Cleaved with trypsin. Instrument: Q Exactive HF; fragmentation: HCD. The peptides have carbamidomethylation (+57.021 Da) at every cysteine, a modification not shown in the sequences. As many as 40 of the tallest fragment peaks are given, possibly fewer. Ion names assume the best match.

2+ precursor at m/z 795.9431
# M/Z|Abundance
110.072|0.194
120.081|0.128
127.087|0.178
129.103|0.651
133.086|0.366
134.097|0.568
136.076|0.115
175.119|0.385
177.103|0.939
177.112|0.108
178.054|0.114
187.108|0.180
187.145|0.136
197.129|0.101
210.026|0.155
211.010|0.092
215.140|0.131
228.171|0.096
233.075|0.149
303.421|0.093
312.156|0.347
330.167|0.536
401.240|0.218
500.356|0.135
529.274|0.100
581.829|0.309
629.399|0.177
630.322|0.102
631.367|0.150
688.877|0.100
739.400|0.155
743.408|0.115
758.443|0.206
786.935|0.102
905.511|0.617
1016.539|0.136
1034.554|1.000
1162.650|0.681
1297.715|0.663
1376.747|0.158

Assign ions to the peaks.
immonium F (120.08), y1 (175.12), a2 (187.15), b2-H2O (197.13), b2 (215.14), int VK (228.17), b3-H2O (312.16), b3 (330.17), y4 (500.36), y9^2 (581.83), y5 (629.40), y10^2 (631.37), y11^2 (688.88), y12^2 (739.40), y6 (758.44), precursor-H2O^2 (786.94), y7 (905.51), y8-H2O (1016.54), y8 (1034.55), y9 (1162.65), y11 (1376.75)

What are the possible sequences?
LTDVKEFEELIVR
Chance of being right: 99%

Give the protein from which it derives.
Multidrug efflux system protein (acrB, A0A0S4KMK0), residues 242 to 254.

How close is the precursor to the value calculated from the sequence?
By calculation the m/z is 795.9405, which means an error of +3.3 ppm.

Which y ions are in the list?
y1, y4, y5, y6, y7, y8, y9, y10, y11 and y12.